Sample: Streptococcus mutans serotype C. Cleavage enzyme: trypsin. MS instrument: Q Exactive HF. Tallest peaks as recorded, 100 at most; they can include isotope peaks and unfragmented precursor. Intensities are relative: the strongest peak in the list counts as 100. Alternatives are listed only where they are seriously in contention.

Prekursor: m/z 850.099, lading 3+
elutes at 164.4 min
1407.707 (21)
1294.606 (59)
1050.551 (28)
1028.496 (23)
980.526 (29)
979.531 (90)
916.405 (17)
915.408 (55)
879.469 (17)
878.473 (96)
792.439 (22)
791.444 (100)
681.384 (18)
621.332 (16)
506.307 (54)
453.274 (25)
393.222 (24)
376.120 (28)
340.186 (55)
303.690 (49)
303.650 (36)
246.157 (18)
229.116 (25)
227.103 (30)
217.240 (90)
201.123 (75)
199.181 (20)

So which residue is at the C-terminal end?
R, that is, arginine.

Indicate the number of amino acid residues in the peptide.
23 residues long.

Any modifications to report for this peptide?
No modifications to list.

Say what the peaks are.
246.16 y2; 393.22 y3; 506.31 y4; 621.33 y5; 791.44 y7; 878.47 y8; 979.53 y9; 1050.55 y10; 1294.61 y12; 1407.71 y13; 201.12 b2; 915.41 b8; 1028.50 b9; 227.10 internal PE; 229.12 internal LD; 340.19 internal PEI; 879.47 y8 M+1; 916.41 b8 M+1; 980.53 y9 M+1

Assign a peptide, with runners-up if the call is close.
- SLMEDPEIIILDEATSGLDLFAR | 99%

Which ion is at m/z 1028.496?
m/z 1028.496 = b9; the first 9 residues (SLMEDPEII), charge 1+.

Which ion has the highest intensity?
The peak at m/z 791.444 comes from y7, that is, the last 7 residues (GLDLFAR), charge 1+.